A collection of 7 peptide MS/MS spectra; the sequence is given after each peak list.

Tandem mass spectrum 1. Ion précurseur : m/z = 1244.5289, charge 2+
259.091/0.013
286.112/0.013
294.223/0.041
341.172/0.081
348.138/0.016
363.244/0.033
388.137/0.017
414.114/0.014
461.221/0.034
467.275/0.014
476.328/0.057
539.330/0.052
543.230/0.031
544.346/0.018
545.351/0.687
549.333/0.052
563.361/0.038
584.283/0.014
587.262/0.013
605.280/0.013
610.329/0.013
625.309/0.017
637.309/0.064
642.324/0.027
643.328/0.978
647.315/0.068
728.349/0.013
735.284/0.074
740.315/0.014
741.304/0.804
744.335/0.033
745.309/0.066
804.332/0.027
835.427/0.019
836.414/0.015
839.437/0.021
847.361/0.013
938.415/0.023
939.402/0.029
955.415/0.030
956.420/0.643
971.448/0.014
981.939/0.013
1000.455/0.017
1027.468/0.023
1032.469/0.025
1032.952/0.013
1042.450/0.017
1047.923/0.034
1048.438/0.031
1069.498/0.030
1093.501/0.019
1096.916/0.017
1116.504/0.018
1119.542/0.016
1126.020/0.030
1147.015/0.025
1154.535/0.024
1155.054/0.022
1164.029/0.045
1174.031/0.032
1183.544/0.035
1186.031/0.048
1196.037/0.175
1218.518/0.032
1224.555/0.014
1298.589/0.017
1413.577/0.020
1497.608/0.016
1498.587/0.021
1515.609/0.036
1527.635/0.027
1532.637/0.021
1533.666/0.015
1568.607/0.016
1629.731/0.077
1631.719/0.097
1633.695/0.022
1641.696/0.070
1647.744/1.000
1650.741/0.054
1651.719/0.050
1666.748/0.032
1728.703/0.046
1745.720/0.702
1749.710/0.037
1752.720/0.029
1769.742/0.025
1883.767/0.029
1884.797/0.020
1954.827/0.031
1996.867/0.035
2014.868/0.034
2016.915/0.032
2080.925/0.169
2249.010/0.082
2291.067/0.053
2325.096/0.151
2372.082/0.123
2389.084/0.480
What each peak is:
286.112 → b3
341.172 → y2
543.230 → y4
587.262 → b6-H2O
745.309 → y6
847.361 → b8
938.415 → y8-H2O
939.402 → y8-NH3
956.420 → y8
1069.498 → y9
1183.544 → y10
1298.589 → y11
1413.577 → y12
1515.609 → b14-NH3
1527.635 → y13
1532.637 → b14
1641.696 → y14
1752.720 → y15-NH3
1769.742 → y15
1883.767 → y16
1954.827 → y17
2014.868 → b19-H2O
Call: GNNFTANQNNDDNIPNTTSDC(+57.02)R(+6.02)
ID confidence: 99%
Theoretical neutral mass: 2487.0412 Da | Protein: Zinc finger and BTB domain-containing protein 5 (ZBTB5, O15062) | Precursor neutral mass: 2487.043 Da | Order not shown by the fragments: G1-N3, F4-T5, P15-N16, S19-D20, C21-R22

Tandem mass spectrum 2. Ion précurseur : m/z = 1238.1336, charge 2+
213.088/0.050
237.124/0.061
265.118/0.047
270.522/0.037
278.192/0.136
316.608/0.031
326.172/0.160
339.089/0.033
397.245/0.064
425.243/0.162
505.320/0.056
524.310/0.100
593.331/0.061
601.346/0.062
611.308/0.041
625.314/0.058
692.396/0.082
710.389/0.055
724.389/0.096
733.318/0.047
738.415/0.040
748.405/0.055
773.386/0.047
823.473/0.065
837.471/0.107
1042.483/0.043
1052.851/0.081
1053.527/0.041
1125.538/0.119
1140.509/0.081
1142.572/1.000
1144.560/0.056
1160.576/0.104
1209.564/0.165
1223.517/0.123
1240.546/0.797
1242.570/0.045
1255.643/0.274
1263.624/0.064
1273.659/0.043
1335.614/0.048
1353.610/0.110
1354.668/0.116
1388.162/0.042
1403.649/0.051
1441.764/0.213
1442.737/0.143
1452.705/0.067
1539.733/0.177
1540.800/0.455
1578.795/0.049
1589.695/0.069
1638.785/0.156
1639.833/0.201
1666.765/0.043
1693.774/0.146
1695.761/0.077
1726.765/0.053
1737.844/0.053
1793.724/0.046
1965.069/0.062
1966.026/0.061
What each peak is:
213.088 → internal-PD
278.192 → y2
326.172 → internal-PDL
397.245 → internal-SVIP
425.243 → internal-PDLV
505.320 → y4
524.310 → internal-PDLVV
625.314 → b6
738.415 → b7
748.405 → y6
837.471 → b8
1142.572 → y10-H3PO4
1223.517 → y10-NH3
1240.546 → y10
1255.643 → y11-H3PO4
1335.614 → y11-H2O
1353.610 → y11
1441.764 → y13-H3PO4
1452.705 → y12
1539.733 → y13
1540.800 → y14-H3PO4
1638.785 → y14
1737.844 → y15
1965.069 → y18-H3PO4
Call: LIGEPDLVVSVIPNNS(+79.97)NENIPR(+6.02)
ID confidence: 99%
Theoretical neutral mass: 2474.2513 Da | Protein: RecQ-mediated genome instability protein 1 (RMI1, Q9H9A7) | Precursor neutral mass: 2474.253 Da | Order not shown by the fragments: L1-D6, P13-S16, N17-E18, N19-I20, P21-R22

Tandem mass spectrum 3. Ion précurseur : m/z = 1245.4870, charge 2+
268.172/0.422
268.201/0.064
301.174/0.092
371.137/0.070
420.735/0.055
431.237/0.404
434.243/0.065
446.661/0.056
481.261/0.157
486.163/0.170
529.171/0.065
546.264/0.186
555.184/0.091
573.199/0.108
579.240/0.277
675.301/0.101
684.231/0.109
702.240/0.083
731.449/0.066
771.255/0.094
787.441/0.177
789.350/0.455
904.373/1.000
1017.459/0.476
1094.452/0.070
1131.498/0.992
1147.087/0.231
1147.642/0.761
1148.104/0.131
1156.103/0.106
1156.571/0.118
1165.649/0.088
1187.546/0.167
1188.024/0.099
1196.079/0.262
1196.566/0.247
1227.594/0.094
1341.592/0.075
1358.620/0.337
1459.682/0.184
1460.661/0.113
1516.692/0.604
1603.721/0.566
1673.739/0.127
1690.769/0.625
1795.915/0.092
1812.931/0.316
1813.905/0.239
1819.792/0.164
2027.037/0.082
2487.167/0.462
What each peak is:
268.172 → y2
371.137 → b3-H3PO4
431.237 → y3
486.163 → b4-H3PO4
546.264 → y4
573.199 → b5-H3PO4
675.301 → y5
702.240 → b6-H3PO4
789.350 → y6
904.373 → y7
1017.459 → y8
1131.498 → y9
1341.592 → y11-NH3
1358.620 → y11
1459.682 → y12
1516.692 → y13
1603.721 → y14
1673.739 → y15-NH3
1690.769 → y15
1819.792 → y16
Call: S(+79.97)WDDSESSGTNLNIDNEDYSR(+6.02)
ID confidence: 95%
Theoretical neutral mass: 2488.9599 Da | Protein: E3 ubiquitin-protein ligase Praja-1 (PJA1, Q8NG27) | Precursor neutral mass: 2488.959 Da | Order not shown by the fragments: S1-S5, N11-L12, S20-R21

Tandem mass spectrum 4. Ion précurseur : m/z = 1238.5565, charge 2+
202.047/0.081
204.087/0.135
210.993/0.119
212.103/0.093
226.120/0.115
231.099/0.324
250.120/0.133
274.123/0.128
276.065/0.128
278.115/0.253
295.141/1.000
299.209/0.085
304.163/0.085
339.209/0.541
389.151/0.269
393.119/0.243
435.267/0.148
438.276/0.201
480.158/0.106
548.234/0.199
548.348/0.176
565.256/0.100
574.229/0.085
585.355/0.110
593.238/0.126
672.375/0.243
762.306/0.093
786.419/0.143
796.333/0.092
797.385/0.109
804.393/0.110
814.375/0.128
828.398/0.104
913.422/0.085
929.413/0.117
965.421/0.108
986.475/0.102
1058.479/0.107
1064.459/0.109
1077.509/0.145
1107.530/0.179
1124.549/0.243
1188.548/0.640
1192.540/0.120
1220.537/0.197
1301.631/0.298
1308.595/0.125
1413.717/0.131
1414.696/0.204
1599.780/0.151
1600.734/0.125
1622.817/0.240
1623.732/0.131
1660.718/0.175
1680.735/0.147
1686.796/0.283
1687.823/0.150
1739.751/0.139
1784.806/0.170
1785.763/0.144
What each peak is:
274.123 → b2
339.209 → y3
389.151 → b3
438.276 → y4
480.158 → internal-C(+57.02)DFG
585.355 → y5
593.238 → b5
672.375 → y6
786.419 → y7
986.475 → y9-H2O
1077.509 → b10
1188.548 → y11-H3PO4
1301.631 → y12-H3PO4
1414.696 → y13-H3PO4
1599.780 → y15-H3PO4
1623.732 → y14-NH3
1680.735 → y15-NH3
1686.796 → y16-H3PO4
1784.806 → y16
Call: LC(+57.02)DFGVSGQLIDS(+79.97)M(+15.99)ANSFVGTR(+6.02)
ID confidence: 98%
Theoretical neutral mass: 2475.0907 Da | Precursor neutral mass: 2475.098 Da | Order not shown by the fragments: L1-C2, F4-G5, S7-L10, I11-A15, G20-R22

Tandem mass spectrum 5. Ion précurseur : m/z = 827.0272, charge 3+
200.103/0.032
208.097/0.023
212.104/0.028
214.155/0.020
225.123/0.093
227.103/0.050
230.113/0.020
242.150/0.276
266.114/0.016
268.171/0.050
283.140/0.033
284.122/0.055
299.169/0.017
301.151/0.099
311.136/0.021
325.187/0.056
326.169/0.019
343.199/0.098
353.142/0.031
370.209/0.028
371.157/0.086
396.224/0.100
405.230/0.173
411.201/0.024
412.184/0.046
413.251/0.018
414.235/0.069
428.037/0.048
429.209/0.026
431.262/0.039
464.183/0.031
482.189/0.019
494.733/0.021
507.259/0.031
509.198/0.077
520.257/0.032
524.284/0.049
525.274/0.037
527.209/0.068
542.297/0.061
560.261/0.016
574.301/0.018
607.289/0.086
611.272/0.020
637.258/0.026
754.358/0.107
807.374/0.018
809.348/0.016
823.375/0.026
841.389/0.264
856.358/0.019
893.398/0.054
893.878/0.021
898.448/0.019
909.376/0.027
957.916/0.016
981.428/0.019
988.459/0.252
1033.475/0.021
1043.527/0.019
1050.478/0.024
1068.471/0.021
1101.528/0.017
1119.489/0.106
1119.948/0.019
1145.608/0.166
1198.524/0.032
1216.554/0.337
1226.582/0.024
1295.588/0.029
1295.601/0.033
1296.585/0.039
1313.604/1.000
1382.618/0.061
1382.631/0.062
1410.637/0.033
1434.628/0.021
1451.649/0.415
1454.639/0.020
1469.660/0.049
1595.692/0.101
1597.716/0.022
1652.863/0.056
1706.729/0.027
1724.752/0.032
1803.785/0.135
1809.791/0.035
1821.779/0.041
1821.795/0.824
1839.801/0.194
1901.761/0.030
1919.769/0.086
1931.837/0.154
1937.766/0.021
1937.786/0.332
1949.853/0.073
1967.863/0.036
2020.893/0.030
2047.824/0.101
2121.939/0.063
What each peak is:
200.103 → internal-AQ
212.104 → internal-QT-H2O
214.155 → a2
225.123 → b2-NH3
227.103 → internal-PE
230.113 → internal-QT
242.150 → b2
266.114 → internal-PEG-H2O
268.171 → y2
283.140 → internal-QTA-H2O
284.122 → internal-PEG
301.151 → internal-QTA
325.187 → b3-H2O
326.169 → b3-NH3
343.199 → b3
371.157 → internal-PEGS
396.224 → b4-H2O
405.230 → y3
412.184 → internal-QPEG
414.235 → b4
429.209 → internal-QTAQ
494.733 → y8++
520.257 → y4
524.284 → b5-H2O
542.297 → b5
607.289 → y5
754.358 → y6
823.375 → y7-H2O
841.389 → y7
988.459 → y8
1119.489 → y9
1216.554 → y10
1295.588 → y11-H2O
1296.585 → y11-NH3
1313.604 → y11
1382.631 → y12-H3PO4
1469.660 → y13-H3PO4
1839.801 → y17-H3PO4
1919.769 → y17-H2O
1937.786 → y17
1967.863 → y18-H3PO4
2047.824 → y18-H2O
Call: LQTAQPEGSSS(+79.97)PPMFSFSDHSR(+6.02)
ID confidence: 95%
Theoretical neutral mass: 2478.0618 Da | Protein: Structure-specific endonuclease subunit SLX4 (SLX4, Q8IY92) | Precursor neutral mass: 2478.060 Da | Order not shown by the fragments: L1-Q2, P6-S11, S21-R22

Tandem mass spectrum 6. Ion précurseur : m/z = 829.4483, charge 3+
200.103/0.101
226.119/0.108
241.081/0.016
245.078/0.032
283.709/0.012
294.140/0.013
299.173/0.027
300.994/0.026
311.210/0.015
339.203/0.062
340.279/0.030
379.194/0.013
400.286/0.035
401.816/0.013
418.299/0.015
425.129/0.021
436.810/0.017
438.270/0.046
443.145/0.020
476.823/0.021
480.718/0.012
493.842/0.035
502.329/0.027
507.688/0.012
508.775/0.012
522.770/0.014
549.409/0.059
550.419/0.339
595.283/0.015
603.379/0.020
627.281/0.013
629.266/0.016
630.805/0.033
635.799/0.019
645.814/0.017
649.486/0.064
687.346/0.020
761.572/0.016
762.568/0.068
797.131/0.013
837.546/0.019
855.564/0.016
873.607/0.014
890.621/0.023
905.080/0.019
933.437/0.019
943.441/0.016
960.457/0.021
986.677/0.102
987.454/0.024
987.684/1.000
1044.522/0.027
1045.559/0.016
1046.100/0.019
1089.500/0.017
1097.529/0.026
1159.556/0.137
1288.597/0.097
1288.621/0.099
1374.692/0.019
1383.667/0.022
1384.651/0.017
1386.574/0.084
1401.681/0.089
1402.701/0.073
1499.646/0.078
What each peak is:
200.103 → b2
226.119 → internal-PQ
245.078 → internal-ED
299.173 → b3
339.203 → internal-IPQ
340.279 → y3
400.286 → internal-PIGK(+4.03)
438.270 → internal-PQLV
502.329 → b5
522.770 → b10-H3PO4++
550.419 → y5
603.379 → b6
629.266 → b11++
649.486 → y6
762.568 → y7
873.607 → y8-NH3
890.621 → y8
960.457 → b17-NH3++
987.684 → y9
1044.522 → b10-H3PO4
1159.556 → b11-H3PO4
1288.597 → b12-H3PO4
1386.574 → b12
1401.681 → b13-H3PO4
1499.646 → b13
Call: AQVK(+4.03)ATNES(+79.97)EDEIPQLVPIGK(+4.03)K(+4.03)
ID confidence: 95%
Theoretical neutral mass: 2485.3219 Da | Protein: Ribosomal L1 domain-containing protein 1 (RSL1D1, O76021) | Precursor neutral mass: 2485.323 Da | Order not shown by the fragments: A1-Q2, K4-A5, N7-D11, P18-I19, G20-K22

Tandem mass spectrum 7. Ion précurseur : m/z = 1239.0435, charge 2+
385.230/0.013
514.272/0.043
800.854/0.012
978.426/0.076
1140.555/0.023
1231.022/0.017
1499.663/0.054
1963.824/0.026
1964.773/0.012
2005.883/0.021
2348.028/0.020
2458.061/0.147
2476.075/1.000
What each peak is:
385.230 → y3
514.272 → y4
800.854 → y13++
978.426 → y8
1499.663 → b12
1963.824 → b16
2005.883 → y16
2348.028 → y19
Call: ENVEYIER(+6.02)EESDGEYDEFGR(+6.02)
ID confidence: 90%
Theoretical neutral mass: 2476.0705 Da | Protein: Zinc finger Ran-binding domain-containing protein 2 (ZRANB2, O95218) | Precursor neutral mass: 2476.072 Da | Order not shown by the fragments: N2-E4, Y5-E7, R8-D12, G13-D16, F18-R20

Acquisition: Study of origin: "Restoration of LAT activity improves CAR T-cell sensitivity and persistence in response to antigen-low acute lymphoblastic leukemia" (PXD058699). The specimen is from Homo sapiens. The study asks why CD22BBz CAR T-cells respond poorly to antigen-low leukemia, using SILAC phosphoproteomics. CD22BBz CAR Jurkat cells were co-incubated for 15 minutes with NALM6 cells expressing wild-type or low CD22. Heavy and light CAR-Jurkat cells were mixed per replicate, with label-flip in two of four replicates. Proteolysis was carried out with trypsin. Run on Q Exactive HF-X. Fragment m/z values are singly charged equivalents where a charge could be assigned, and as recorded otherwise.